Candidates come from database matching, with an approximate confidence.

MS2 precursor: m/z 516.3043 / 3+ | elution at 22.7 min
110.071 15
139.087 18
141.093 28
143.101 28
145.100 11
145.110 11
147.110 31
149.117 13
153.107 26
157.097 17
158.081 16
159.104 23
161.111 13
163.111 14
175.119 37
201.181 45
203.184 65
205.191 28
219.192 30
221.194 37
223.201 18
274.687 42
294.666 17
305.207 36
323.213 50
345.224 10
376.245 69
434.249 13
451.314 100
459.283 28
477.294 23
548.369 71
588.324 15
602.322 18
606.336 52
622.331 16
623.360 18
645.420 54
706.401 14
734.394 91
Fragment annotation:
y(2)++ 274.69
y(3)++ 323.21
b(1)+ 376.25
y(1)+ 451.31
b(2)-H2O+ 459.28
b(2)+ 477.29
y(2)+ 548.37
b(3)-H2O+ 588.32
b(3)+ 606.34
y(3)+ 645.42
a(4)+ 706.40
b(4)+ 734.39
Peptide: (+304.21)-ATEQPAPPK(+304.21)
Estimated confidence: confident
Not ruled out: none in contention
PTMs: an iTRAQ 8-plex tag on the N-terminus and an iTRAQ 8-plex tag on K9
Formula: C55[13C]14H115N17[15N]2O20
Error: -4.2 ppm
Share of listed intensity explained: 48%
Cleavages seen: 7 of 8
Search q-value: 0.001
Neutral mass: 1545.891 Da
Cleavage: one end was not made by the enzyme
Stretches of unproven order: P5-A6

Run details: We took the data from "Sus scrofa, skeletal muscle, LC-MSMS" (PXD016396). This one is from Sus scrofa domesticus. Conditions of this sample: run type: fraction series; strain: Duroc x Landrace x Large White crossbred; material: longissimus dorsi skeletal muscle; multiplexed diets: control (1.31% lysine), lysine deficiency (0.83% lysine), lysine rescue, pooled reference; fraction: 8. The proteins underwent trypsin digestion. Fragmentation was carried out by HCD, with Orbitrap Fusion as the instrument.